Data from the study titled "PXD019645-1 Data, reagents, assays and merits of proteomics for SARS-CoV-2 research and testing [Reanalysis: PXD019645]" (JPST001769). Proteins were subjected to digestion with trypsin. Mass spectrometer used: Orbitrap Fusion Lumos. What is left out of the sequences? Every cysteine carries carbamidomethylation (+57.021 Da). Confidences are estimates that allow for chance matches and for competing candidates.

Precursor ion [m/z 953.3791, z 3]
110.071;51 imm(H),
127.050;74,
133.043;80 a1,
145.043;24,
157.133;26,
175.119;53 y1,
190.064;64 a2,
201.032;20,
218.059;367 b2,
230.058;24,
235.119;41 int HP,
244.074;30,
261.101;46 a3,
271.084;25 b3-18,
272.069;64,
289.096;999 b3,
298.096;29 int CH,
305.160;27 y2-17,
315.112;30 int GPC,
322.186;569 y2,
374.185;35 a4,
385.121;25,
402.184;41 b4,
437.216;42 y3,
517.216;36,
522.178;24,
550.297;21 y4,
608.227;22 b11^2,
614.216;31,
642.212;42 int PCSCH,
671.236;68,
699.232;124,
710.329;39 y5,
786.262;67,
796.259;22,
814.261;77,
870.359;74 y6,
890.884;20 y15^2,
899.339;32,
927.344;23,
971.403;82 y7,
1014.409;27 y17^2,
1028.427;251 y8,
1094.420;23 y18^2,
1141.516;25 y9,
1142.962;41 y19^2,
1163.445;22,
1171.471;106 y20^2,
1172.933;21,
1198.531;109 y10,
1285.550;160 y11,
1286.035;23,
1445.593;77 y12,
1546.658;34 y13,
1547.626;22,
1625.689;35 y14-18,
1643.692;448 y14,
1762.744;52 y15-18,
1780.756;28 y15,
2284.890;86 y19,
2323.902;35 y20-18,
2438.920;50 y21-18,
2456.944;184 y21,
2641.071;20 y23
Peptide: CGALDGPCSCHPTCSGLGTCCLDFR
Confidence: 0.99
Other candidates: none in contention
Modifications: only the fixed ones | Chemical formula: C112H176N36O40S6 | Error: -0.5 ppm | Share of listed intensity explained: 84% | Backbone bonds with an ion: 22 of 24 | Residues whose order the peaks leave open: C1-G2, S9-C10